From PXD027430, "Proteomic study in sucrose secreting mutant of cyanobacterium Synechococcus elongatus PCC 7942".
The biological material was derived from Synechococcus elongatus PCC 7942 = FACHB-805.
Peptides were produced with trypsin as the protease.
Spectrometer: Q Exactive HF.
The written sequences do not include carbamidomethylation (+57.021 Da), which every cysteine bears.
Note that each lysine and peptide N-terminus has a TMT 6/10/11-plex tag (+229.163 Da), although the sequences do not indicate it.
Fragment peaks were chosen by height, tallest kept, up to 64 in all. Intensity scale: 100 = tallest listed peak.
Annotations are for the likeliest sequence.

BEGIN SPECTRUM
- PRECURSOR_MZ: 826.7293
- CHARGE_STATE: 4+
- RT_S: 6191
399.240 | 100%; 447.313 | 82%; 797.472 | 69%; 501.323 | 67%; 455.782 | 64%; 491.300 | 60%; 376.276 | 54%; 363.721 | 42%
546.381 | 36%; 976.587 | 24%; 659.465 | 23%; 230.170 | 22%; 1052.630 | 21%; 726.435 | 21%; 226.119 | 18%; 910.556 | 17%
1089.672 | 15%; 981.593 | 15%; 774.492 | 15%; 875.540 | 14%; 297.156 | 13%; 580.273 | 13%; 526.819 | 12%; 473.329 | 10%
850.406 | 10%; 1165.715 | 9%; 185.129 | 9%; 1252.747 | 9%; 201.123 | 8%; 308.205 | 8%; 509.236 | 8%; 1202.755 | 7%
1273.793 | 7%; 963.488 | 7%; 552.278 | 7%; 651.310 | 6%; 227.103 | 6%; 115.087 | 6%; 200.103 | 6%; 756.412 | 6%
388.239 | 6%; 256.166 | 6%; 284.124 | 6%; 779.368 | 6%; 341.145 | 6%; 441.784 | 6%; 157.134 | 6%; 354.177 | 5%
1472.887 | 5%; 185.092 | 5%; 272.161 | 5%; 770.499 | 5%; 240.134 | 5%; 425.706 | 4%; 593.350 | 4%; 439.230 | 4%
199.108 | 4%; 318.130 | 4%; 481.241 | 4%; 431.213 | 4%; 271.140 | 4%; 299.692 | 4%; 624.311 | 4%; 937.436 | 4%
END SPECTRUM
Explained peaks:
447.313,y2
797.472,b6
501.323,b3
376.276,y1
546.381,y3
976.587,y7
659.465,y4
230.170,intact tag
1052.630,b9
726.435,b5
226.119,int PQ
910.556,b7
1089.672,y8
981.593,b8
774.492,y5
875.540,y6
297.156,int PQA
473.329,a3
1165.715,b10
185.129,int AI
1252.747,b11
201.123,int LS
509.236,int PEGGPA
1202.755,y9
1273.793,y10
227.103,int PE
200.103,int QA
388.239,b2
256.166,int AIA
284.124,int PEG
341.145,int PEGG
157.134,int AI-CO
1472.887,y12
185.092,int SP
272.161,int ALS
240.134,int PAA
439.230,int PAAAQ
199.108,int PE-CO
318.130,int TTD
431.213,int LTTD
271.140,int AAQ
Top hit: TGIPQAIAALSPEGGPAAAQAILTTDLVAK
Estimated probability: 99%
Modifications: only the fixed ones | Molecular formula: C142[13C]8H253N35[15N]2O45 | Error: +0.8 ppm | Explained intensity: 63%